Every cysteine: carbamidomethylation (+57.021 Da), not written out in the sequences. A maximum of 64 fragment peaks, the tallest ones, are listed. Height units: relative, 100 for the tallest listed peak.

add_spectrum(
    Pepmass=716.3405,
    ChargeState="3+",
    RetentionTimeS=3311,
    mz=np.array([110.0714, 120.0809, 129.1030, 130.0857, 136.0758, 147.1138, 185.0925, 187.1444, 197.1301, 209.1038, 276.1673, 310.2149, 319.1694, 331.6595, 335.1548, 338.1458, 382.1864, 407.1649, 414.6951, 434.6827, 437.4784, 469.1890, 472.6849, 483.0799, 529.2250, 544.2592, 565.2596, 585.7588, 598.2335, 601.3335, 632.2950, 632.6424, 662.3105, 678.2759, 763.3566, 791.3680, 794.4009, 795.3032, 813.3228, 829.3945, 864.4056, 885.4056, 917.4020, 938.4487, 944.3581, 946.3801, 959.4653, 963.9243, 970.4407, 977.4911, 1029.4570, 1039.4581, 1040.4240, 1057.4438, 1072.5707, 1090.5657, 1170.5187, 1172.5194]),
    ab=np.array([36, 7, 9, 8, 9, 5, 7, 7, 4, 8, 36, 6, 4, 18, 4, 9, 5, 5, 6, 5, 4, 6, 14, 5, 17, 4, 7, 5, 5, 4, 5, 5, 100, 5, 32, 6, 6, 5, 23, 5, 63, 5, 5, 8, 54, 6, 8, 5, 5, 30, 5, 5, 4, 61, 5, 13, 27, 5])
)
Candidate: AEHMETNMLILTTPSSDTR - very strong
Elemental formula: C88H147N25O33S2; Theoretical neutral mass: 2146.0035 Da; Cleavages seen: 12 of 18; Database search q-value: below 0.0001; Residues the ladder does not order: A1-H3, T6-N7, S15-D17, T18-R19
Assigned peaks: 276.1673 y2; 565.2596 y5; 662.3105 y6; 331.6595 y6++; 763.3566 y7; 382.1864 y7++; 864.4056 y8; 977.4911 y9; 1090.5657 y10; 338.1458 b3; 469.1890 b4; 598.2335 b5; 813.3228 b7; 407.1649 b7++; 944.3581 b8; 472.6849 b8++; 1057.4438 b9; 529.2250 b9++; 1170.5187 b10; 585.7588 b10++; 959.4653 y9-H2O; 1072.5707 y10-H2O; 795.3032 b7-H2O; 1040.4240 b9-NH3; 1029.4570 a9; 185.0925 internal PS; 110.0714 imm. H

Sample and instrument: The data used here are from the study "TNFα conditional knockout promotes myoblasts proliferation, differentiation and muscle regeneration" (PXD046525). The sample was obtained from Mus musculus. Conditions of this sample: material: primary myoblasts; genotype: floxed control (Tnf flox); time: 2 days differentiation; extract: cytoplasmic protein fraction. Enzymatic digestion was performed using trypsin. Fragmentation: HCD; instrument: Orbitrap Exploris 480.